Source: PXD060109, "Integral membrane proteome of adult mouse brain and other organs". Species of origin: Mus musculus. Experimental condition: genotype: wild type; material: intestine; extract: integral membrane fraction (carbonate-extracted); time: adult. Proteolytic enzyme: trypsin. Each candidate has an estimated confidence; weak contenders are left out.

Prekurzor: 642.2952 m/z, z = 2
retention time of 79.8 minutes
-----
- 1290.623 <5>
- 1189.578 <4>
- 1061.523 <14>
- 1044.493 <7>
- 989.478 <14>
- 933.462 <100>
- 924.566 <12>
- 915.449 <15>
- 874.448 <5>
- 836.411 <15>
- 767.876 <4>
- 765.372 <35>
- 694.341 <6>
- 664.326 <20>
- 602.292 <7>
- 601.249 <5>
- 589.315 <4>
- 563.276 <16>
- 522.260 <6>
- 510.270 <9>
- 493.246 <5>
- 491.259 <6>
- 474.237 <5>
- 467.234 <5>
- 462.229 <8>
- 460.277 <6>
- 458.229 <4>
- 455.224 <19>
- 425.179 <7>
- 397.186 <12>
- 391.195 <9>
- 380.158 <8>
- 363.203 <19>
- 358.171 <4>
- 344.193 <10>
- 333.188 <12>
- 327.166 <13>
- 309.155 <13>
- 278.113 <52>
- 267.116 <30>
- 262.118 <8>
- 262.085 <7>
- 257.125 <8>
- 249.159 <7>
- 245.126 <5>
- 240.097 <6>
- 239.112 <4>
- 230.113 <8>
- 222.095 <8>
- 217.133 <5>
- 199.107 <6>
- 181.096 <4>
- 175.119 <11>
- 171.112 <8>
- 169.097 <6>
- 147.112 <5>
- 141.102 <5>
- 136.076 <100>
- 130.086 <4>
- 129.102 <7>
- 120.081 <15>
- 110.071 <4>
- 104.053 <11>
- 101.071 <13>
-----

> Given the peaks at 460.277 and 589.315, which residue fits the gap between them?
Subtraction gives 129.038, which matches the residue mass of glutamate (E) (129.043).

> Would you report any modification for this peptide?
No, none.

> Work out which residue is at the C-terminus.
Lysine, written K.

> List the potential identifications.
MYDDAVEAIEK
Probability correct: 0.99

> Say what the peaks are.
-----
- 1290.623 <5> unassigned
- 1189.578 <4> unassigned
- 1061.523 <14> unassigned
- 1044.493 <7> unassigned
- 989.478 <14> y9
- 933.462 <100> unassigned
- 924.566 <12> unassigned
- 915.449 <15> unassigned
- 874.448 <5> y8
- 836.411 <15> unassigned
- 767.876 <4> unassigned
- 765.372 <35> unassigned
- 694.341 <6> unassigned
- 664.326 <20> unassigned
- 602.292 <7> unassigned
- 601.249 <5> unassigned
- 589.315 <4> y5
- 563.276 <16> unassigned
- 522.260 <6> unassigned
- 510.270 <9> unassigned
- 493.246 <5> unassigned
- 491.259 <6> unassigned
- 474.237 <5> unassigned
- 467.234 <5> unassigned
- 462.229 <8> unassigned
- 460.277 <6> y4
- 458.229 <4> unassigned
- 455.224 <19> unassigned
- 425.179 <7> unassigned
- 397.186 <12> unassigned
- 391.195 <9> unassigned
- 380.158 <8> unassigned
- 363.203 <19> unassigned
- 358.171 <4> unassigned
- 344.193 <10> unassigned
- 333.188 <12> unassigned
- 327.166 <13> unassigned
- 309.155 <13> unassigned
- 278.113 <52> unassigned
- 267.116 <30> a2
- 262.118 <8> unassigned
- 262.085 <7> unassigned
- 257.125 <8> unassigned
- 249.159 <7> unassigned
- 245.126 <5> unassigned
- 240.097 <6> unassigned
- 239.112 <4> unassigned
- 230.113 <8> unassigned
- 222.095 <8> unassigned
- 217.133 <5> unassigned
- 199.107 <6> unassigned
- 181.096 <4> unassigned
- 175.119 <11> unassigned
- 171.112 <8> unassigned
- 169.097 <6> unassigned
- 147.112 <5> y1
- 141.102 <5> unassigned
- 136.076 <100> imm(Y)
- 130.086 <4> y1-NH3
- 129.102 <7> y1-H2O
- 120.081 <15> unassigned
- 110.071 <4> unassigned
- 104.053 <11> imm(M)
- 101.071 <13> unassigned
-----
Another precursor seems to contribute: GGYIFPTQQPATTTEASR (3+, m/z 642.32): y1 175.12, b3 278.11, y3 333.19, b4 391.20, y4 462.23, y5 563.28, y6 664.33, y7 765.37, y8 836.41, y9 933.46, y10 1061.52, y11 1189.58, y12 1290.62